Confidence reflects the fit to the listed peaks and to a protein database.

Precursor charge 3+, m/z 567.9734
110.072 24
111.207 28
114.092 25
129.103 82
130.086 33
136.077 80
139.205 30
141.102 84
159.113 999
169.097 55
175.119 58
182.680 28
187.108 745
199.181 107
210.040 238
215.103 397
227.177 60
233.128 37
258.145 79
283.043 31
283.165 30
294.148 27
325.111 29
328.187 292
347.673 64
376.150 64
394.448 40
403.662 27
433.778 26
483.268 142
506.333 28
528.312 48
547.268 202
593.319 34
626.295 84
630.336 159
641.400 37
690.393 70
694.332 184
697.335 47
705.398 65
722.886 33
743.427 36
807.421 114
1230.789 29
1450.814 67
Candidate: SVAGLTTLTFGTYDKK (likely, 65%)
Annotated peaks: y1-H2O 129.103, y1-NH3 130.086, Imm-Y 136.077, a2 159.113, b2-H2O 169.097, b2 187.108, b3 258.145, y6-NH3 2+ 347.673, b7 630.336, y6-NH3 694.332, y13 2+ 722.886, b8 743.427

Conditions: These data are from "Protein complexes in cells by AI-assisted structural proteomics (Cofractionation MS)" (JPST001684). This sample is of Bacillus subtilis subsp. subtilis str. 168 origin. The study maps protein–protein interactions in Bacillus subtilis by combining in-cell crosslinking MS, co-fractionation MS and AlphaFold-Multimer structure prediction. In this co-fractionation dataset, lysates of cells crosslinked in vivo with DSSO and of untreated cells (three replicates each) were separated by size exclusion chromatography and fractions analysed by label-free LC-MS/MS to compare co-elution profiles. Conditions of this sample: strain: 168. The digesting enzyme was trypsin. MS used: Q Exactive.